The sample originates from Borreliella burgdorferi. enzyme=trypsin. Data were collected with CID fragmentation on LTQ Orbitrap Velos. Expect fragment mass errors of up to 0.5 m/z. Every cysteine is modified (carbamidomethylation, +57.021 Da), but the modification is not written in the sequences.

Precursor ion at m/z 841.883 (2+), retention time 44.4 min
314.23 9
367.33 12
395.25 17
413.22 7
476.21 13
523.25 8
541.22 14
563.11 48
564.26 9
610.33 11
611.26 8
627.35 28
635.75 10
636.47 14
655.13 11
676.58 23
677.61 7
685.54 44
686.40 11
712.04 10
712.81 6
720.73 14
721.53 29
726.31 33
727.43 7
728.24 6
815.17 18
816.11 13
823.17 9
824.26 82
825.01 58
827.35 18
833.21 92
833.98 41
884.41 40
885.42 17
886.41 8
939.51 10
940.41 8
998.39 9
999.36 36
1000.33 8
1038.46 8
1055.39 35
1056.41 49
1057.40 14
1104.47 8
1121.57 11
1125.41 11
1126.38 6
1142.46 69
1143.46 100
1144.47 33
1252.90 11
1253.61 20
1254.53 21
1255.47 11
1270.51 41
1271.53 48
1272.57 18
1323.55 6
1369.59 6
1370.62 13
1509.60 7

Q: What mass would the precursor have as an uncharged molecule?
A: 1681.751 Da, i.e. (m/z − 1.00728) × 2.

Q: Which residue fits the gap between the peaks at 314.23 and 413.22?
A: Here the gap is 98.99, a match for valine (V) with its residue mass of 99.07.

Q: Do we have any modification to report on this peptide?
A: No, nothing to report.

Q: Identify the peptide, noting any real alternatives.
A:
- ELAVQSGNGTYSDADR, 99%

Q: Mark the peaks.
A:
| m/z | ion |
|---|---|
| 476.21 | y4 |
| 563.11 | y5 |
| 726.31 | y6 |
| 827.35 | y7 |
| 884.41 | y8 |
| 998.39 | y9 |
| 1055.39 | y10 |
| 1142.46 | y11 |
| 1270.51 | y12 |
| 635.75 | y12++ |
| 1369.59 | y13 |
| 720.73 | y14++ |
| 314.23 | b3 |
| 413.22 | b4 |
| 541.22 | b5 |
| 1038.46 | y10-NH3 |
| 1125.41 | y11-NH3 |
| 712.04 | y14-H2O++ |
| 395.25 | b4-H2O |
| 523.25 | b5-H2O |
| 610.33 | b6-H2O |
| 939.51 | b10-H2O |
| 685.54 | y13++ or b7 |
| 833.21 | precursor-H2O++ |
| 564.26 | y5 isotope |
| 727.43 | y6 isotope |
| 885.42 | y8 isotope |
| 1126.38 | y11-NH3 isotope |

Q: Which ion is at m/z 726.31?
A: You are looking at y6 at m/z 726.31, which corresponds to the last 6 residues (YSDADR), charge 1+.